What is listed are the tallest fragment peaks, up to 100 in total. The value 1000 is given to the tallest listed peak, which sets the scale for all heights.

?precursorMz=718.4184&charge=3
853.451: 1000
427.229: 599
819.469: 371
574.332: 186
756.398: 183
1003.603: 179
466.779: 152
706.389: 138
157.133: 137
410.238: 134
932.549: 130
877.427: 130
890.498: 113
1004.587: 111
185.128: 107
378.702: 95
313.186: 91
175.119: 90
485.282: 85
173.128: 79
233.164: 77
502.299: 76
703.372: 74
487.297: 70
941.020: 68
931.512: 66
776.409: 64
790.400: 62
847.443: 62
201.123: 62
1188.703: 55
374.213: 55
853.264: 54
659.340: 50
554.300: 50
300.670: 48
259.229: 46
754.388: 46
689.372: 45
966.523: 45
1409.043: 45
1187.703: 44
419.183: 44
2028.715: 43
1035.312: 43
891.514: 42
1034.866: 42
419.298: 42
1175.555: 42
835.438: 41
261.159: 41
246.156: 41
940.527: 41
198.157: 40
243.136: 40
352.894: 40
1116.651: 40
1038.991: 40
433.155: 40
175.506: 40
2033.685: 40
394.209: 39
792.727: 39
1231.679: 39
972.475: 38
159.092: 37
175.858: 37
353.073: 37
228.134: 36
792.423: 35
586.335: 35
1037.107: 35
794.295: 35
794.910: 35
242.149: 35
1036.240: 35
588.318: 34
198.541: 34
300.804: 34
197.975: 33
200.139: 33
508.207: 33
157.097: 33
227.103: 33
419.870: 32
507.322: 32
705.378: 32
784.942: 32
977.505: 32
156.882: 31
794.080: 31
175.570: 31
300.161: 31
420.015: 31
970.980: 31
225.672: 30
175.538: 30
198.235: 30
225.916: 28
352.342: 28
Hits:
1) ALPPAQAGALLLALPPASPSAAR	good
Formula: C98H165N27O27
Calculated monoisotopic mass: 2152.2368 Da
Error: -1.6 ppm
Cleavages seen: 11 of 22
From protein: Immunity-related GTPase family Q protein (IRGQ, Q8WZA9)
Protein positions: 449-471
Taxon: Homo sapiens
Neutral mass: 2152.233 Da
Fragment annotation: a2 at 157.13; y1 at 175.12; b2 at 185.13; internal GAL at 242.15; y2 at 246.16; y3-NH3 at 300.16; y8²⁺ at 378.70; internal PPAQ at 394.21; y9²⁺ at 427.23; y6 at 588.32; y7 at 659.34; b8-NH3 at 689.37; b8 at 706.39; y8 at 756.40; y9-H2O at 835.44; y9 at 853.45; b10 at 890.50; y10 at 966.52; b11 at 1003.60; b13 at 1187.70; b13 iso1 at 1188.70
Likely co-fragmented peptide: LAQLELENKELRELLSISSESLQAR, 4+, precursor 718.15. Ions: b3 at 313.19; y3 at 374.21; y4 at 487.30; y5 at 574.33; y6 at 703.37; y7 at 790.40

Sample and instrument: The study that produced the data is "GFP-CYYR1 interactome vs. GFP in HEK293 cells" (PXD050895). Organism: Homo sapiens. Conditions of this sample: strain: HEK293; material: cell lysate; extract: GFP-Trap affinity pull-down. The proteins underwent trypsin digestion. The instrument in this experiment was Q Exactive HF-X; ions were fragmented by HCD.